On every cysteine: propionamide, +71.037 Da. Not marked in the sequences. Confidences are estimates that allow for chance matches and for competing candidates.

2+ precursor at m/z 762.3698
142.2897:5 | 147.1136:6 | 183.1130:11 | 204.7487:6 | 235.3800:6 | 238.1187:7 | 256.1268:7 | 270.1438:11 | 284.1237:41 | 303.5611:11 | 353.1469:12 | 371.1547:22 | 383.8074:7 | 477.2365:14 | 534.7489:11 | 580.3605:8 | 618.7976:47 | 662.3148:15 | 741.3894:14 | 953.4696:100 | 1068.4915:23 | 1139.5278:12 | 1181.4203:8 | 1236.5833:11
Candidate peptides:
#1 ISSPADPDASGAGPGPK	0.90
Elemental formula: C64H102N18O25
Theoretical neutral mass: 1522.7264 Da
Matched intensity: 85%
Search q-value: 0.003
Measured neutral mass: 1522.725 Da
Identified fragments: 147.1136: y1 | 183.1130: b2-H2O | 238.1187: internal SPA-H2O | 256.1268: internal SPA | 270.1438: b3-H2O | 284.1237: internal PAD | 371.1547: internal SPAD | 477.2365: y11++ | 534.7489: y12++ | 618.7976: y14++ | 662.3148: y15++ | 741.3894: y9 | 953.4696: y11 | 1068.4915: y12 | 1139.5278: y13 | 1236.5833: y14

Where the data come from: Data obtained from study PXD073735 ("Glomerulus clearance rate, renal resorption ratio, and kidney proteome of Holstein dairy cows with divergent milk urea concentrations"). Biological source: Bos taurus. The sample: strain: German Holstein; material: kidney cortex and medulla; medium: total mixed ration, 15% crude protein. Digest: trypsin. The spectra were recorded on Q Exactive HF.